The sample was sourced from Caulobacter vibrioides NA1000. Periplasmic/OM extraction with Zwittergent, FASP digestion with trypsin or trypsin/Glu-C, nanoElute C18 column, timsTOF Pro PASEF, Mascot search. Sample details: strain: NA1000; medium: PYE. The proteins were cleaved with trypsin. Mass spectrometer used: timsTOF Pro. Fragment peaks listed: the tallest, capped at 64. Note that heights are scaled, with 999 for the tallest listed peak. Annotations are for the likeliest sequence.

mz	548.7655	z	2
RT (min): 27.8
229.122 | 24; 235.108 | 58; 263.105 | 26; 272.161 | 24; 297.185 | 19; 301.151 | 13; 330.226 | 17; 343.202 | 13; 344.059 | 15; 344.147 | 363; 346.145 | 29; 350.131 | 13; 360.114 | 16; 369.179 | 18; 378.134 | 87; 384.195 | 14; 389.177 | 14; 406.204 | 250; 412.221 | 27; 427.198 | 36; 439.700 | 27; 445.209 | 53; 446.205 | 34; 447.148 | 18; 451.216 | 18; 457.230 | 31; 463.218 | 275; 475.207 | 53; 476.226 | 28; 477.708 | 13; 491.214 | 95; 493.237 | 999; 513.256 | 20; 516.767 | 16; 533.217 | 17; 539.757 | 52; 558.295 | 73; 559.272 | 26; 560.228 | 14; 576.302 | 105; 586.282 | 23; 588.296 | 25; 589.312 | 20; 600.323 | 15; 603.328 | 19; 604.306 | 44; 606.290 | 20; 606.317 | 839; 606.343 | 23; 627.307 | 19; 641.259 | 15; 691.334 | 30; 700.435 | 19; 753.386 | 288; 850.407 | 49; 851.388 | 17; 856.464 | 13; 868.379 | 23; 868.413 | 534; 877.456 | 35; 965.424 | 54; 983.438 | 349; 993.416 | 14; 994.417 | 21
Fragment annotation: 406.204 = y4, 493.237 = y5, 606.317 = y6, 753.386 = y7, 868.413 = y8, 983.438 = y9, 229.122 = b2, 344.147 = b3, 491.214 = b4, 604.306 = b5, 691.334 = b6, 389.177 = y4-NH3, 850.407 = y8-H2O, 851.388 = y8-NH3, 965.424 = y9-H2O, 586.282 = b5-H2O, 463.218 = a4, 576.302 = a5, 539.757 = p-H2O++, 235.108 = DF-CO internal, 263.105 = DF internal
Assignment: LDDFLSGSSR
Confidence in the match: secure, 99%
PTMs: none
Error: -2.9 ppm
Bond coverage: 6 of 9
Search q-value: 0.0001
Protein match: Flagellar hook-associated protein 1 (flaN, A0A0H3C503)
Location: 136-145
Species: Caulobacter vibrioides
Order taken from the database: G7-R10